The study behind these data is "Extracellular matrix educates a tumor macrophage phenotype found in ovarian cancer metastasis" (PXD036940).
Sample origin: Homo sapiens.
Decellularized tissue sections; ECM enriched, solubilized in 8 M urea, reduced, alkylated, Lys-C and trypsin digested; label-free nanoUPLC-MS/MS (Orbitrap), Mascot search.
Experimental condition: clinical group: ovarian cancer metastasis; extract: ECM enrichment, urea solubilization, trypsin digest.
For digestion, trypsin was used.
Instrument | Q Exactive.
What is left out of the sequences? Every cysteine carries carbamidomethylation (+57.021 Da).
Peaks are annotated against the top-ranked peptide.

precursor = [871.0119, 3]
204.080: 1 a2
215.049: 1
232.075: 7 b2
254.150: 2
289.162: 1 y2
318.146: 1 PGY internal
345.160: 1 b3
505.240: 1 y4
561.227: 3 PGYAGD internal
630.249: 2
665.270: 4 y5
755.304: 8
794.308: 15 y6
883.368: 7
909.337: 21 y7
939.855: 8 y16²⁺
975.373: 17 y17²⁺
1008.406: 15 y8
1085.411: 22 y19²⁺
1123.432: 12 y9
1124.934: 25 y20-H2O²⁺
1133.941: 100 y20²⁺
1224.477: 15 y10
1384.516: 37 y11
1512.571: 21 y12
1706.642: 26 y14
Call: ACLPGYAGDGHQCTDVDECSENR
ID confidence: secure
Not ruled out: n/a
Modified residues: only the fixed ones; Molecular formula: C102H155N33O42S3; Bond coverage: 16 of 22; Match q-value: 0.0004; From protein: Nidogen-2 (NID2, Q14112); Position in protein: 878-900